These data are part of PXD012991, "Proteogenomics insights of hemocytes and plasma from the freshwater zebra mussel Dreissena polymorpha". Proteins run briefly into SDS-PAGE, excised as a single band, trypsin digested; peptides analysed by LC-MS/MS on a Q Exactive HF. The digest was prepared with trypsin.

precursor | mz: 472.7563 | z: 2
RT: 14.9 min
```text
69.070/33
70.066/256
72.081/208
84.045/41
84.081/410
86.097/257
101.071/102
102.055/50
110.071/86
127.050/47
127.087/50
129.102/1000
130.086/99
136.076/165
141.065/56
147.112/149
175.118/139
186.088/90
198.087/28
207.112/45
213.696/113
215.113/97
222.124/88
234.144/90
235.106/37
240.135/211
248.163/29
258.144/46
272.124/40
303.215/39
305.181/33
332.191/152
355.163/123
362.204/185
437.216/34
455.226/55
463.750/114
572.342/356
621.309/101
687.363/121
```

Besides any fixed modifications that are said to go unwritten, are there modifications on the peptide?
No reportable modification.

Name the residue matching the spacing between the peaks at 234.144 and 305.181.
A gap of 71.037 fits alanine (A), residue mass 71.037.

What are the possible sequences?
EKDPLGASK
Estimated confidence: high, 99%

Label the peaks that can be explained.
70.066 [P immonium], 84.045 [E-H2O immonium], 84.081 [K-NH3 immonium], 86.097 [L/I immonium], 102.055 [a1], 129.102 [y1-H2O], 130.086 [y1-NH3], 147.112 [y1], 234.144 [y2], 240.135 [b2-H2O], 258.144 [b2], 305.181 [y3], 355.163 [b3-H2O], 362.204 [y4], 463.750 [p-H2O++], 572.342 [y6], 687.363 [y7]